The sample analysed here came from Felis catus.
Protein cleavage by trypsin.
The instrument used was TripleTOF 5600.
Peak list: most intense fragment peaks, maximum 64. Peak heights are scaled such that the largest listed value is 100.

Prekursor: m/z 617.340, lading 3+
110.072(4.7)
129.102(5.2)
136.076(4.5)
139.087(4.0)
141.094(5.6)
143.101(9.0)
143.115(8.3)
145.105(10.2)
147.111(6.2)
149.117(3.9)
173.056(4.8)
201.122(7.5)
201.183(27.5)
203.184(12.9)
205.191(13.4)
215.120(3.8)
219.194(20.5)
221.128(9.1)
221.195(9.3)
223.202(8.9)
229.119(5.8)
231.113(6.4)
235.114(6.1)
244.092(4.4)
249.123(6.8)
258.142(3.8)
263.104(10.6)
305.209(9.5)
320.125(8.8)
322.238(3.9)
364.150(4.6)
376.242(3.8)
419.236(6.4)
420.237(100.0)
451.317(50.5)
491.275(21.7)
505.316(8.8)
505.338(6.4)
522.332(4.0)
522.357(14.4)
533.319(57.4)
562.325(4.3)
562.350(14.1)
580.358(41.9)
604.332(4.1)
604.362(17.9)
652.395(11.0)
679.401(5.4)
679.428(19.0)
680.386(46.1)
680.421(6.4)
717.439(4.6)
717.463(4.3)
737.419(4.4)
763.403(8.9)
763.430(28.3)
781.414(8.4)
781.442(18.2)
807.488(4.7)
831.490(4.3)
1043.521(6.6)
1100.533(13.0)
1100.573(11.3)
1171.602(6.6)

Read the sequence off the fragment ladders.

A neutral mass of 1848.998 Da follows from the precursor at m/z 617.340 with charge 3+.

Reading the y ions from the C-terminus, with water plus a proton (19.018) as the start:
y1 451.317: +432.299 = K(+304.21)
y2 580.358: +129.041 = E
y3 679.428: +99.070 = V
y ion 807.488: +128.060 = a gap, perhaps Q, or A + G
What remains between the final y ion and the whole peptide (MH+)? 1042.52 = a gap, not read here

b-ion ladder, read starting at the N-terminus, from a single proton (1.007):
b1 420.237: +419.230 = D with the terminal +304.21
b2 533.319: +113.082 = L/I
b3 680.386: +147.067 = F
b4 781.442: +101.056 = T
b6 1043.521: +262.079 = a gap, perhaps D + F, or D + M(+15.99), or M + M

Combined: (itraq8)-DLFT[262.079][128.060]VEK(itraq8). These steps give only the mass of each gap. Leu and Ile weigh the same, so both are written L.

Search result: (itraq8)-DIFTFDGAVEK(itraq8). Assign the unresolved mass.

The gap of 262.079 is FD, calculated 262.095.
The gap of 128.060 is GA, calculated 128.059.
Total: 1849.008 Da calculated, 1848.998 Da from the precursor.

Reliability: 0.99
Assigned peaks:
451.317,y1
580.358,y2
679.428,y3
807.488,y5
420.237,b1
533.319,b2
680.386,b3
781.442,b4
1043.521,b6
1100.573,b7
1171.602,b8
562.350,y2-H2O
763.430,b4-H2O
505.338,a2
652.395,a3
173.056,int DG
201.122,int VE-CO
221.128,int FT-CO
229.119,int VE
231.113,int FT-H2O
244.092,int DGA
249.123,int FT
263.104,int FD
320.125,int FDG
364.150,int TFD
305.209,intact tag